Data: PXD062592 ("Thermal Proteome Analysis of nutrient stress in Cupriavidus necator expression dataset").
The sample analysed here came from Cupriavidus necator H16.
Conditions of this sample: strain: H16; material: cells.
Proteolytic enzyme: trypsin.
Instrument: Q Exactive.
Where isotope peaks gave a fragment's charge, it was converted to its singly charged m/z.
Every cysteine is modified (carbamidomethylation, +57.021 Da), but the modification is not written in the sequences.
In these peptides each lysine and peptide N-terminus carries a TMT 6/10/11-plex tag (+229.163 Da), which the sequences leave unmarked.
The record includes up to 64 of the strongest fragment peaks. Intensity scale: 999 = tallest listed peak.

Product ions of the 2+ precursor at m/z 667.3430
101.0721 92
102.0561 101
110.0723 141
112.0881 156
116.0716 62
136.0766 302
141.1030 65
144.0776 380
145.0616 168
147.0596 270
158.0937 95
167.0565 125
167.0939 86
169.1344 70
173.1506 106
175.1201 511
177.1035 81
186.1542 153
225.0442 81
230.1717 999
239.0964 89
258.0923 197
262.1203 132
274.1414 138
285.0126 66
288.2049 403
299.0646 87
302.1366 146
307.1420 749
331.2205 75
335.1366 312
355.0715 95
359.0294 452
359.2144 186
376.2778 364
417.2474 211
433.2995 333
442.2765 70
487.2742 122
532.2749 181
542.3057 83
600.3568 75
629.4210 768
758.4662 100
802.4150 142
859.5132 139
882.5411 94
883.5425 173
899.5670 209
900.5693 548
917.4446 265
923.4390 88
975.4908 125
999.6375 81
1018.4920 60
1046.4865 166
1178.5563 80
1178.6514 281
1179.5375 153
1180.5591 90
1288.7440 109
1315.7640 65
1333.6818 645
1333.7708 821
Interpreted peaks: y1 at 175.1201; y2 at 288.2049; y3 at 417.2474; y4 at 532.2749; y8 at 975.4908; b1 at 359.2144; b2 at 487.2742; b3 at 600.3568; b5 at 802.4150; b6 at 917.4446; b7 at 1046.4865; y1-NH3 at 158.0937; a1 at 331.2205; a7 at 1018.4920; parent at 1333.6818; Q immonium at 101.0721; E immonium at 102.0561; R-NH3 immonium at 112.0881; tag ion at 230.1717
Interpretation: EQLSDDELR (secure)
Modifications: only the fixed ones
Chemical formula: C52[13C]4H93N14[15N]O22
Share of listed intensity explained: 33%
Bond coverage: 7 of 8
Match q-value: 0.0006
Protein match: Protein translocase subunit SecA (secA, Q0K6N3)
Observed mass: 1332.671 Da
Peptide ends: one end was not made by the enzyme